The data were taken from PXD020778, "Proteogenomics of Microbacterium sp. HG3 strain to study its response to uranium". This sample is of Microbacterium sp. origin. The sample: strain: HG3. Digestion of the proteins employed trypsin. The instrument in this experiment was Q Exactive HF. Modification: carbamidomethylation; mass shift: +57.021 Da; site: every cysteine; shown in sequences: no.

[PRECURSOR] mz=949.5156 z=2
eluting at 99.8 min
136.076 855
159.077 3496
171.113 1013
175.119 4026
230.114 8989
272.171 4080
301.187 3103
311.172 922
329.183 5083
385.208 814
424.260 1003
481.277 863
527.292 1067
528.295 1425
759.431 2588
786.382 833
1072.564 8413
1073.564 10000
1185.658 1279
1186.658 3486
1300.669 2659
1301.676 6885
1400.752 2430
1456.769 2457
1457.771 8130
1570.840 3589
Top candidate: SAAVLGVDLPTDSLAEIAR (99%)
Modified residues: none
Chemical formula: C82H140N22O29
Precursor error: +0.5 ppm
Matched intensity: 63%
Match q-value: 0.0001
Order taken from the database: S1-A2, G6-V7, P10-D12, S13-A18
Annotation: 175.119 [y_1], 759.431 [y_7], 1072.564 [y_10], 1185.658 [y_11], 1300.669 [y_12], 1456.769 [y_14], 159.077 [b_2], 230.114 [b_3], 329.183 [b_4], 311.172 [b_4-18], 424.260 [b_5-18], 481.277 [b_6-18], 301.187 [a_4], 171.113 [internal AV], 385.208 [internal LGVD], 1073.564 [y_10 13C]